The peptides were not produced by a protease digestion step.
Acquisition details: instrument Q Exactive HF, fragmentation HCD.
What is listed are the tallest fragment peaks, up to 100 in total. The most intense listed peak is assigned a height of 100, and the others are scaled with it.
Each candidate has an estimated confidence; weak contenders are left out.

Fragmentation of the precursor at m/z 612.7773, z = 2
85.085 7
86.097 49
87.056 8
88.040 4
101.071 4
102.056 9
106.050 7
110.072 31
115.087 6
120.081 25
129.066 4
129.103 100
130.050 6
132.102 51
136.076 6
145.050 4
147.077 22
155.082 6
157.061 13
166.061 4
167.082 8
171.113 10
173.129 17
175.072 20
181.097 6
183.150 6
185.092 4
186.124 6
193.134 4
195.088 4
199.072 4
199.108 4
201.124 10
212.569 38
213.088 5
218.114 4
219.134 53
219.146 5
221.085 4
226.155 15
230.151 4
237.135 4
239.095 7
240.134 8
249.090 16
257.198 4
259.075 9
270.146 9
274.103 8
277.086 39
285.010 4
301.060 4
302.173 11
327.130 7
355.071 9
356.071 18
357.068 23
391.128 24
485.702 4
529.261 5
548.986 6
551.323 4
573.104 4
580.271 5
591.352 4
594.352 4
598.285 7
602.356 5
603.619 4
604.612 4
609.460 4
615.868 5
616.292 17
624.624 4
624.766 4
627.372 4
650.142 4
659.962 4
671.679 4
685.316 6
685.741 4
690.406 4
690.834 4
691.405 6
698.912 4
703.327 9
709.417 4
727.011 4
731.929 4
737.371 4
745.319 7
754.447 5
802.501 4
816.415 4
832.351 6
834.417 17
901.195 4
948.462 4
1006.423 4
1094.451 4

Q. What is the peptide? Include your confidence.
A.
1. M(+15.99)ENPKESSSSL | 99%

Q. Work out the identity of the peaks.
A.
132.102	y_1
219.134	y_2
737.371	y_7
834.417	y_8
948.462	y_9
277.086	b_2
391.128	b_3
745.319	b_6
832.351	b_7
1006.423	b_9
201.124	y_2-H2O
816.415	y_8-H2O
213.088	b_2-CH4SO
259.075	b_2-H2O
327.130	b_3-CH4SO
249.090	a_2
529.261	PKESS internal
616.292	PKESSS internal
86.097	immonium L/I
87.056	immonium N
102.056	immonium E